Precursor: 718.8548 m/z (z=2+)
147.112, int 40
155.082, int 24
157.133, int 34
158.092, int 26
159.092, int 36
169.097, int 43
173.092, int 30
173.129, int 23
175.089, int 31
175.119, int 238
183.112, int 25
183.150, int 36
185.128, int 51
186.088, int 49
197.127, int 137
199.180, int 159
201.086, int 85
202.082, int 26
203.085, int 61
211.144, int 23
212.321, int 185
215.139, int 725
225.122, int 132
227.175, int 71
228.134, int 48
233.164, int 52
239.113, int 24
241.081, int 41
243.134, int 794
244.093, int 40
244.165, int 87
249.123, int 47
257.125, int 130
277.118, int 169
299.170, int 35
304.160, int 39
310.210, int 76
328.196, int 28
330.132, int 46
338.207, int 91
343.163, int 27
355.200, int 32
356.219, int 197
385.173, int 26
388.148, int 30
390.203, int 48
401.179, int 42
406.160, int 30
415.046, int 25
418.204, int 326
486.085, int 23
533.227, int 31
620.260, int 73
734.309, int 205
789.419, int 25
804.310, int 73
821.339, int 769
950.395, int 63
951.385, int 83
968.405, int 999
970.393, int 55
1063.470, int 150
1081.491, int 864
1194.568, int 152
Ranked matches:
1. ELILFSNSDNER [0.99]
Chemical formula: C61H97N17O23; Calculated mass: 1435.6943 Da; Precursor mass error: +0.5 ppm; Explained intensity: 76%; Bonds covered: 10 of 11; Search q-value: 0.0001; Neutral mass: 1435.695 Da; Residues whose order the peaks leave open: E1-L2
Fragment annotation:
  968.405 y8
  1081.491 y9
  243.134 b2
  821.339 y7
  215.139 a2
  418.204 y3
  175.119 y1
  734.309 y6
  356.219 b3
  199.180 int. LI-CO
  1194.568 y10
  1063.470 y9-H2O
  225.122 b2-H2O
  338.207 b3-H2O
  951.385 y8-NH3
  804.310 y7-NH3
  620.260 y5
  227.175 int. LI
  950.395 y8-H2O
  401.179 y3-NH3
  244.093 int. NE
  304.160 y2
  533.227 y4
  202.082 int. SN
  158.092 y1-NH3

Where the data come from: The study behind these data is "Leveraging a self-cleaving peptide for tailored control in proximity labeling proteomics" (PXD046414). The sample analysed here came from Homo sapiens. Sample conditions: material: cells; extract: streptavidin pull-down of biotinylated proteins. Enzyme: trypsin. The instrument in this experiment was Q Exactive HF. The peak lists were processed by MaxQuant, which moves fragments of known charge to their 1+ m/z.